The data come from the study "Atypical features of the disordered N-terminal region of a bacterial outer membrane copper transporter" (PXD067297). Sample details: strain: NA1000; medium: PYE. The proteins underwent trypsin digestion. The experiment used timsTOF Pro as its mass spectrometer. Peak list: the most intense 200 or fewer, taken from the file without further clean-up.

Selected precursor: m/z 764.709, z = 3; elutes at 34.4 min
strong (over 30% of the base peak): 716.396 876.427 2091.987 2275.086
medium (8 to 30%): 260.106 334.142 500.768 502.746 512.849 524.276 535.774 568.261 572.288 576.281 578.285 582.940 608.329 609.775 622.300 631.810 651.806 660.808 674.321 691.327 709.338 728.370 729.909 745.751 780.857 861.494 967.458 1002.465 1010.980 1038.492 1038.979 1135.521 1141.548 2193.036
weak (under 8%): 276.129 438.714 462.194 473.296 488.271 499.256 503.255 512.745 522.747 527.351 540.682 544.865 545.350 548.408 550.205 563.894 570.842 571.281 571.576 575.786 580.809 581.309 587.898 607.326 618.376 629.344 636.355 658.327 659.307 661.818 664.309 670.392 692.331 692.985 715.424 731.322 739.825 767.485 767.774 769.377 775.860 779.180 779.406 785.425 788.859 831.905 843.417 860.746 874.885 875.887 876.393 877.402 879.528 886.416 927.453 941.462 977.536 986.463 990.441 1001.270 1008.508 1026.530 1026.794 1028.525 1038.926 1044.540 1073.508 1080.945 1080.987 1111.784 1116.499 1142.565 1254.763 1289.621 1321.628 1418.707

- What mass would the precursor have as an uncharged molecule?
  Evaluating 3 × (m/z − 1.00728) gives 2291.105 Da.

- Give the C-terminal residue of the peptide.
  Residue: lysine (K).

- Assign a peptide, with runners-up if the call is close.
  VTASDRPDLADFQC(cam)N(deam)GALAAAK
Posterior probability: 85%

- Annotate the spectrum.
  334.142 → ADF internal
438.714 → y9(2+)
502.746 → y10(2+)
571.281 → b11(2+)
576.281 → y11(2+)
659.307 → PDLADF internal
660.808 → y13-NH3(2+)
674.321 → y19(3+)
716.396 → y8
788.859 → b14(2+)
831.905 → y16(2+)
874.885 → b16(2+)
876.427 → y9
967.458 → y18(2+)
1002.465 → b19(2+)
1008.508 → b10-H2O
1010.980 → y19(2+)
1026.530 → b10
1073.508 → b21(2+)
1141.548 → b11
2091.987 → y20
2193.036 → y21